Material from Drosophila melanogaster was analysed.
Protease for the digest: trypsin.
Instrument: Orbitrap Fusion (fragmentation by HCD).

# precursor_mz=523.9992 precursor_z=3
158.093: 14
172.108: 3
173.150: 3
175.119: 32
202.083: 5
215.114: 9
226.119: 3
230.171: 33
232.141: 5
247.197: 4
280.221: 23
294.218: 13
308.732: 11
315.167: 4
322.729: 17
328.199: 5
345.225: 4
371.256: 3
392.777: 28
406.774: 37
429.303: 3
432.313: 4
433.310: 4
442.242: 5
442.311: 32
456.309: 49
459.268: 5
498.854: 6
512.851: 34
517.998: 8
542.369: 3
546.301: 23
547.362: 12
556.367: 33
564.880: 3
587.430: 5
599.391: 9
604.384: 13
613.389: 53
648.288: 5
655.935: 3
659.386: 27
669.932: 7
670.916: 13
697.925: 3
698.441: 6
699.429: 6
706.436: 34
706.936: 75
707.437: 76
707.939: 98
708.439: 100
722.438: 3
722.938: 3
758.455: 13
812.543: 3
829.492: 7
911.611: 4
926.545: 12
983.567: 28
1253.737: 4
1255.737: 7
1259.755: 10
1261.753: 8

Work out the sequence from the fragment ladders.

Neutral precursor mass: 1568.976 Da, from m/z 523.9992 at charge 3+.

y series from the C-terminal end, starting value H2O + H+ (19.018):
y1 175.119: +156.101 = R
y2 232.141: +57.022 = G
y3 345.225: +113.084 = L/I
y4 459.268: +114.043 = N
y5 546.301: +87.033 = S
y6 659.386: +113.085 = L/I
y7 758.455: +99.069 = V
y8 829.492: +71.037 = A
y9 926.545: +97.053 = P
y10 983.567: +57.022 = G
MH+ exceeds the last y ion by 586.42, corresponding to K(+229.16) with the terminal +229.16

b ions, from the N-terminus, starting at a proton (1.007):
b1 587.430: +586.423 = K(+229.16) with the terminal +229.16
b ion 812.543: +225.113 = a gap that fits P + Q (order open)
b ion 911.611: +99.068 = V

Sequence matched: [TMT6plex]-K[TMT6plex]GPAVLSNLGR (theoretical mass 1568.977 Da). Telling L from I takes more than these masses.

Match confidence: very high
Peak assignments:
y(1)-NH3	158.093
y(1)	175.119
int. SN	202.083
y(2)-NH3	215.114
int. GPA	226.119
tag ion	230.171
y(2)	232.141
b(1)++	294.218
int. LSN	315.167
b(2)++	322.729
y(3)-NH3	328.199
y(3)	345.225
b(3)++	371.256
b(4)++	406.774
y(4)-NH3	442.242
b(5)++	456.309
y(4)	459.268
b(6)++	512.851
precursor-H2O+++	517.998
y(5)	546.301
b(7)-H2O++	547.362
b(7)++	556.367
b(1)	587.430
b(8)-H2O++	604.384
b(8)++	613.389
y(6)	659.386
b(9)++	669.932
b(10)++	698.441
y(7)	758.455
b(4)	812.543
y(8)	829.492
b(5)	911.611
y(9)	926.545
y(10)	983.567